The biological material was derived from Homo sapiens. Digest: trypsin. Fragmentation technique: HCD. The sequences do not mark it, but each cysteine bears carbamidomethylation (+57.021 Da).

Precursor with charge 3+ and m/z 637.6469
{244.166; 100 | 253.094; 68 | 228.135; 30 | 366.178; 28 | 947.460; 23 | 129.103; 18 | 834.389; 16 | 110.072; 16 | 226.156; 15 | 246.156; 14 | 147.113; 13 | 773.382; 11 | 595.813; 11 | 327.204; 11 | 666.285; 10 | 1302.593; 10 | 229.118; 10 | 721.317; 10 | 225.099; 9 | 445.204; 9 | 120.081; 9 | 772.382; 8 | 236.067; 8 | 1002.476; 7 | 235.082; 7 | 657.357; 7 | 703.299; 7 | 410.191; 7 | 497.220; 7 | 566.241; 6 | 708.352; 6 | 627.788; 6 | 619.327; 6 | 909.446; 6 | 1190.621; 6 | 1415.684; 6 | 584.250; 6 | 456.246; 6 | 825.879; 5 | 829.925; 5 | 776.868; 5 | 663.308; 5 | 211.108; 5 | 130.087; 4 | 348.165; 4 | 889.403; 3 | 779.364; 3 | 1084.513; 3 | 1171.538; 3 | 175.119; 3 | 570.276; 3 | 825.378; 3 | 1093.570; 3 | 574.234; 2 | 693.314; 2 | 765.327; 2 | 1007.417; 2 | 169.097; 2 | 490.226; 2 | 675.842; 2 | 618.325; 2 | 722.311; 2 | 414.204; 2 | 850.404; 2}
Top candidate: DHIMSHPALHDALNDPK
Reliability: very strong
PTMs: none; Elemental formula: C82H127N25O26S; Calculated mass: 1909.9105 Da; Matched intensity: 75%; Backbone bonds with an ion: 14 of 16; Source protein: tRNA:m(4)X modification enzyme TRM13 homolog (TRMT13, Q9NUP7); Position in protein: 139-155; Taxon: Homo sapiens
Annotation: 110.07 (imm H); 129.10 (y1-H2O); 130.09 (y1-NH3); 147.11 (y1); 169.10 (internal PA); 225.10 (a2); 226.16 (y2-H2O); 228.14 (internal LN); 235.08 (b2-H2O); 244.17 (y2); 253.09 (b2); 348.17 (b3-H2O); 366.18 (b3); 445.20 (b8++); 497.22 (b4); 566.24 (b5-H2O); 570.28 (b10++); 584.25 (b5); 595.81 (y11++); 627.79 (b11++); 657.36 (y6); 663.31 (b12++); 693.31 (a6); 703.30 (b6-H2O); 721.32 (b6); 772.38 (y7); 773.38 (y14++); 776.87 (b14++); 825.38 (b15-H2O++); 825.88 (b15-NH3++); 829.93 (y15++); 834.39 (b15++); 889.40 (b8); 909.45 (y8); 1002.48 (b9); 1093.57 (y10); 1190.62 (y11)